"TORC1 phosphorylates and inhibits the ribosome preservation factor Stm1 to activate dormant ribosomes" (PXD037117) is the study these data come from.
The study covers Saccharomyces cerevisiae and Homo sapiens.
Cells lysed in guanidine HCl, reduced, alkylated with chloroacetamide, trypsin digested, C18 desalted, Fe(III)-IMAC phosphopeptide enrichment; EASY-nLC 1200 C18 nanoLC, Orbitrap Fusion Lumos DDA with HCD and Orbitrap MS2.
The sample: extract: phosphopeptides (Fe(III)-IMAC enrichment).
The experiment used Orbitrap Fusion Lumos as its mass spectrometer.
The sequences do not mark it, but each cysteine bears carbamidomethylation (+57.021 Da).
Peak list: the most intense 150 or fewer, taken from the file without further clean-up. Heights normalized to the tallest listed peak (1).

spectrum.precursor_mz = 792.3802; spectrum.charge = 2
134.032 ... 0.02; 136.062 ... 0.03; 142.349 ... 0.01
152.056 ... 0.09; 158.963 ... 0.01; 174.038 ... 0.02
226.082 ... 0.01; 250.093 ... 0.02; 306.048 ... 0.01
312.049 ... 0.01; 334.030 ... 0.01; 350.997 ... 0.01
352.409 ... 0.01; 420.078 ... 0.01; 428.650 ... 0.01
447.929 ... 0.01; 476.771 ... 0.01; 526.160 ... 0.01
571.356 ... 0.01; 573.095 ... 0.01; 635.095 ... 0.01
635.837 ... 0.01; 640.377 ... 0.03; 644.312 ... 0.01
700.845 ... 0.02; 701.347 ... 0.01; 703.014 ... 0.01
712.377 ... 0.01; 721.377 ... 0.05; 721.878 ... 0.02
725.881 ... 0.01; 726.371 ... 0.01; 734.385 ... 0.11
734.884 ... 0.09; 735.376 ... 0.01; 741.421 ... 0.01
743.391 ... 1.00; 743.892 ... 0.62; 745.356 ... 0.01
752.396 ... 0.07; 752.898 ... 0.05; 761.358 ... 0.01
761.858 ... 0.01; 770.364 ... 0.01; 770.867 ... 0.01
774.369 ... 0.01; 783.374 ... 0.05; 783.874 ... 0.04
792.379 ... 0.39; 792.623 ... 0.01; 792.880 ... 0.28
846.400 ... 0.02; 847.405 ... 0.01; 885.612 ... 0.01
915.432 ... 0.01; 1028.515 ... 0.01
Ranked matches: no peptide assigned
Measured neutral mass: 1582.746 Da